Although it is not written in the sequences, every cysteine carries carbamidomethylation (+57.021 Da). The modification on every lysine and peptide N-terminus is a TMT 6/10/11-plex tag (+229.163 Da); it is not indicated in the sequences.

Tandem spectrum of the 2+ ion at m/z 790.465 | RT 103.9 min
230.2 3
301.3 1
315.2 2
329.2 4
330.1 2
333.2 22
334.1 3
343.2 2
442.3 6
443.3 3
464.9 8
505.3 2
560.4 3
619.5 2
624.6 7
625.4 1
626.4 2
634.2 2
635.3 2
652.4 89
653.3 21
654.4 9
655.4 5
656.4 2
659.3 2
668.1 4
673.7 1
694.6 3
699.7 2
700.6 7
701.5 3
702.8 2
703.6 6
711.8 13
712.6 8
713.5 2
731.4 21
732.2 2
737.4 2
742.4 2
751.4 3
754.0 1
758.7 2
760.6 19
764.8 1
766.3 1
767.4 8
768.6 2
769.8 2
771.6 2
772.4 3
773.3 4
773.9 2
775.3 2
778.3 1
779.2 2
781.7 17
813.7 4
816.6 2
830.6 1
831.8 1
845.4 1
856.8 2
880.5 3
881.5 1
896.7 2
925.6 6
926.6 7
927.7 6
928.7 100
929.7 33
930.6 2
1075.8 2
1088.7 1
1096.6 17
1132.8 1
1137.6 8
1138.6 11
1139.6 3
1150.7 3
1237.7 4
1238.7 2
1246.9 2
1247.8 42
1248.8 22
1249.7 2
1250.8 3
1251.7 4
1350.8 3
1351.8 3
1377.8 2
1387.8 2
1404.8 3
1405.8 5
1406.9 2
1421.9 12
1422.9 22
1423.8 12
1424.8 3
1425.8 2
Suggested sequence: LKIDFGDSAR (0.99)
Modifications: only the fixed ones; Bonds covered: 8 of 9; From protein: Guanine nucleotide-binding protein G(i) subunit alpha-1 (GNAI1, P63096); Species: Homo sapiens; Precursor neutral mass: 1578.915 Da
Peaks accounted for: 333.2 y3; 505.3 y5; 635.3 y6-17; 652.4 y6; 653.3 y6+i; 700.6 b2; 701.5 b2+i; 767.4 y7; 768.6 y7+i; 781.7 precursor-18^2; 813.7 b3; 880.5 y8; 881.5 y8+i; 928.7 b4; 929.7 b4+i; 1075.8 b5; 1132.8 b6; 1237.7 y9; 1238.7 y9+i; 1247.8 b7; 1248.8 b7+i; 1405.8 b9; 1406.9 b9+i

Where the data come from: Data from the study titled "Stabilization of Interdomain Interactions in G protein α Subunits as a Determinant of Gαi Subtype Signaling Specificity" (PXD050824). The sample originates from Homo sapiens. Digested with trypsin. Fragmentation: CID; instrument: Orbitrap Fusion. MS2 resolution: low (0.5 m/z tolerance).